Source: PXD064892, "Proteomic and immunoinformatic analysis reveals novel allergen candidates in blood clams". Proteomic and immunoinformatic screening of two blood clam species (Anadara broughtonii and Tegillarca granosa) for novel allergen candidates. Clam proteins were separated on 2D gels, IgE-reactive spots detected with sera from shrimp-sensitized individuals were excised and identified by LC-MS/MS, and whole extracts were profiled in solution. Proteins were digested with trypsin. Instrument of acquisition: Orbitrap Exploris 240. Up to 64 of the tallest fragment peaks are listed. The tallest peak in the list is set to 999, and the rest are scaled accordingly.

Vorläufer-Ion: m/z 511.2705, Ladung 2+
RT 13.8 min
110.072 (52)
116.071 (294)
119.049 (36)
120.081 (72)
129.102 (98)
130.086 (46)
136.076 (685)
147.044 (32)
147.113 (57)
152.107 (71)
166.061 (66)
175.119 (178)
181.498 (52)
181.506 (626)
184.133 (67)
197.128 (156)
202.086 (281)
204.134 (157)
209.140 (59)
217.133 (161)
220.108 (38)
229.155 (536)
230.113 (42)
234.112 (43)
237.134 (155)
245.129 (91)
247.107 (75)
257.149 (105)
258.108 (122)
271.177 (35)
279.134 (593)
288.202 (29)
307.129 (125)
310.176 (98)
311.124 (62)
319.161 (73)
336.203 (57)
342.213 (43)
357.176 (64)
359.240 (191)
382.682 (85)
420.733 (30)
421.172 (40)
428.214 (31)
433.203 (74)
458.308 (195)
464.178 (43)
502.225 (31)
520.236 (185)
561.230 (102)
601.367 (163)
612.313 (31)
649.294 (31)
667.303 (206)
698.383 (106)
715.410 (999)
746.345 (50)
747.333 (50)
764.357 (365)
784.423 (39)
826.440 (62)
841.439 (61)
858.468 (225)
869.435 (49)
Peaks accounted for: {"y1": 175.12, "y2": 288.20, "y3": 359.24, "y4": 458.31, "y5": 601.37, "y6": 715.41, "y7": 858.47, "b2": 307.13, "b3": 421.17, "y2-NH3": 271.18, "y3-NH3": 342.21, "y6-NH3": 698.38, "y7-NH3": 841.44, "y7-H2O++": 420.73, "a2": 279.13, "E[Methyl]N-CO internal": 230.11, "E[Methyl]N internal": 258.11, "NE[Methyl]V internal": 357.18, "NE[Methyl]VA internal": 428.21, "Y immonium": 136.08}
Top hit: YE[Methyl]NE[Methyl]VALR - 90%
PTMs: methylation on E2 and methylation on E4
Precursor error: +2.4 ppm
Intensity explained: 44%
Cleavages seen: 7 of 7
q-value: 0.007
Measured neutral mass: 1020.526 Da
Stretches of unproven order: none